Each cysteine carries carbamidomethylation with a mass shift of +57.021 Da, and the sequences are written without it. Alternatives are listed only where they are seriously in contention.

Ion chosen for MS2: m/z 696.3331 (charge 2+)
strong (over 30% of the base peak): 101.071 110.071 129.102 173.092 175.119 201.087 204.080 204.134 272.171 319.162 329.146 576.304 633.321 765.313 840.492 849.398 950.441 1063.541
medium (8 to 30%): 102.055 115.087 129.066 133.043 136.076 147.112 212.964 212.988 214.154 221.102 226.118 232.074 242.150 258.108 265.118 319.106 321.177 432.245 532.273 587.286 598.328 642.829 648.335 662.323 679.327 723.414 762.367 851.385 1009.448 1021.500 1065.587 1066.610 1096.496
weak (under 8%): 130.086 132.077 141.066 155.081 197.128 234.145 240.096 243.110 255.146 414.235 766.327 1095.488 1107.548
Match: AEQITSEGPSASSK
Conf.: confident, 99%
Could also be: none
Modifications: none
Molecular formula: C56H94N16O25
Share of listed intensity explained: 49%
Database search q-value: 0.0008
Peak assignments: 101.071 [imm(Q)]; 102.055 [imm(E)]; 129.102 [y1-H2O]; 130.086 [y1-NH3]; 147.112 [y1]; 173.092 [a2]; 201.087 [b2]; 234.145 [y2]; 321.177 [y3]; 329.146 [b3]; 532.273 [y11++]; 576.304 [y6]; 587.286 [y12-H2O++]; 633.321 [y7]; 762.367 [y8]; 849.398 [y9]; 950.441 [y10]; 1063.541 [y11]

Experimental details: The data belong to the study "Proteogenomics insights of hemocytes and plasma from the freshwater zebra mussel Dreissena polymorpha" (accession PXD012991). Organism: Dreissena polymorpha. Protein digestion was performed with trypsin. Measurements were performed with Q Exactive as the instrument.